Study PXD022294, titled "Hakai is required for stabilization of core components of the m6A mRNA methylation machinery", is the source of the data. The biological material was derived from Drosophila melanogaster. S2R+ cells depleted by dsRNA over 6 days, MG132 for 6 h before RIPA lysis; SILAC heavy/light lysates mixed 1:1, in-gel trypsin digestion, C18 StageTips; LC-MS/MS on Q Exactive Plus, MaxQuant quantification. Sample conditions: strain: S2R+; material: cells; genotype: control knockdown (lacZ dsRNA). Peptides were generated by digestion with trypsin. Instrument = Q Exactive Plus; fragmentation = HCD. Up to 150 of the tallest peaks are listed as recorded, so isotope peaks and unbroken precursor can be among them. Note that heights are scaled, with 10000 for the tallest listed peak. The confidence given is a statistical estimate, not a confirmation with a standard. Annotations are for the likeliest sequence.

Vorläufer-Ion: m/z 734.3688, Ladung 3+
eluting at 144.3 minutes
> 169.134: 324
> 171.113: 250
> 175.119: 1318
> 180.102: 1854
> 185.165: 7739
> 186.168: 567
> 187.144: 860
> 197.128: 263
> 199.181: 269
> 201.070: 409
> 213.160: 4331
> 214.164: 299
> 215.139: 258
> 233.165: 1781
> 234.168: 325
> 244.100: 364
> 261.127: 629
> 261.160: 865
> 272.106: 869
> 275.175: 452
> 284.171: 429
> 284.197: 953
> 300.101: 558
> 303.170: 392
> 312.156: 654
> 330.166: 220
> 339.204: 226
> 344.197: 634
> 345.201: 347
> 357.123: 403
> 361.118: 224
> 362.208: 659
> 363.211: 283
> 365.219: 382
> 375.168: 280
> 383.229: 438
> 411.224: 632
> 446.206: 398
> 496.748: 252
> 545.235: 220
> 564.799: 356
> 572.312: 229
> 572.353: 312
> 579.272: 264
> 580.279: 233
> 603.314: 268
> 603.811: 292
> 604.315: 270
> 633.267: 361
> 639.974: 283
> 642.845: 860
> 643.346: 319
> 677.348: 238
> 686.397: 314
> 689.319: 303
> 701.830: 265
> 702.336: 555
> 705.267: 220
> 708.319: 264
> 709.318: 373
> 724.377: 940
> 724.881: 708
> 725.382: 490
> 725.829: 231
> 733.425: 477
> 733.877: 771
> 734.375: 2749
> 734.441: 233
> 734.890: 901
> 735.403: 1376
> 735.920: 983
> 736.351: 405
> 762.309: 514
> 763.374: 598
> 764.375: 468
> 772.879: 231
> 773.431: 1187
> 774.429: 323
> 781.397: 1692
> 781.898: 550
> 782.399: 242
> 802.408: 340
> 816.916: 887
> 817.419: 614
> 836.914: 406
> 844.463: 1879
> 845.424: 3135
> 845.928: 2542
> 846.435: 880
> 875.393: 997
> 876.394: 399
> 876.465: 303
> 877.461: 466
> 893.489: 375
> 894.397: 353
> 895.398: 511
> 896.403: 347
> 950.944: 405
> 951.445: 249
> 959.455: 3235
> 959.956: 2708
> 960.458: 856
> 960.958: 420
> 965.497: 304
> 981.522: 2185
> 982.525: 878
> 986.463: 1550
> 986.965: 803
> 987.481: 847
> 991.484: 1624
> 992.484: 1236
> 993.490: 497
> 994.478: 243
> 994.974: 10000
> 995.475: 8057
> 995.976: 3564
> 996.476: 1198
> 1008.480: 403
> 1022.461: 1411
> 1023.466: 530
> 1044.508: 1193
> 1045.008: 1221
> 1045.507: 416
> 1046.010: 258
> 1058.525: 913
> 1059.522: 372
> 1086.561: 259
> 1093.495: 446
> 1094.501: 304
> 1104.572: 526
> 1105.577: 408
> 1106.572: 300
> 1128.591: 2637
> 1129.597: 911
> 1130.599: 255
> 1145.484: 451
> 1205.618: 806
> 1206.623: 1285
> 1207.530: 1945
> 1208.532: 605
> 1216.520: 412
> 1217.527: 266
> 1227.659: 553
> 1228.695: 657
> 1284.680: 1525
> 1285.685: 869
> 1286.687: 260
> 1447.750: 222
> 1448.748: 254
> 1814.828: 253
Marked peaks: 994.974 y_18^2; 995.475 y_18^2 13C; 185.165 a_2; 213.160 b_2; 995.976 y_18^2 13C2; 959.455 y_17^2; 845.424 y_16^2; 959.956 y_17^2 13C; 1128.591 y_10; 845.928 y_16^2 13C; 981.522 y_9; 844.463 y_8; 781.397 y_14^2; 986.463 y_18-NH3^2; 1284.680 y_12; 175.119 y_1; 1045.008 y_19^2 13C; 996.476 y_18^2 13C3; 1044.508 y_19^2; 773.431 y_7; 284.197 b_3; 724.377 y_13^2; 1129.597 y_10 13C; 816.916 y_15^2; 846.435 y_16^2 13C2; 982.525 y_9 13C; 272.106 internal-AC(nem)-CO; 1285.685 y_12 13C; 642.845 y_12^2; 960.458 y_17^2 13C2; 986.965 y_18-NH3^2 13C; 724.881 y_13^2 13C; 817.419 y_15^2 13C; 186.168 a_2 13C; 300.101 internal-AC(nem); 1227.659 y_11; 781.898 y_14^2 13C; 725.382 y_13^2 13C2; 960.958 y_17^2 13C3; 1045.507 y_19^2 13C2; 836.914 y_16-NH3^2; 736.351 b_7-H2O; 950.944 y_17-NH3^2; 357.123 internal-AC(nem)G; 564.799 y_10^2; 774.429 y_7 13C; 643.346 y_12^2 13C; 686.397 y_6; 572.353 y_5; 214.164 b_2 13C; 639.974 y_17^3; 1286.687 y_12 13C2; 1046.010 y_19^2 13C3; 1130.599 y_10 13C2; 1448.748 y_13 13C; 1814.828 b_17; 171.113 internal-VA; 951.445 y_17-NH3^2 13C; 782.399 y_14^2 13C2; 772.879 y_14-NH3^2; 1447.750 y_13
ID: IVAC(nem)GANYGVFHASNGQVLR [0.99]
Molecular formula: C97H149N29O28S
Theoretical neutral mass: 2200.0848 Da
Species: Drosophila melanogaster
Stretches of unproven order: G16-Q17, V18-L19
Probably mixed in: LFTIDLTNTYHK (2+), giving 261.160 b_2; 284.171 y_2; 362.208 b_3; 763.374 y_6; 991.484 y_8; 1104.572 y_9; 1205.618 y_10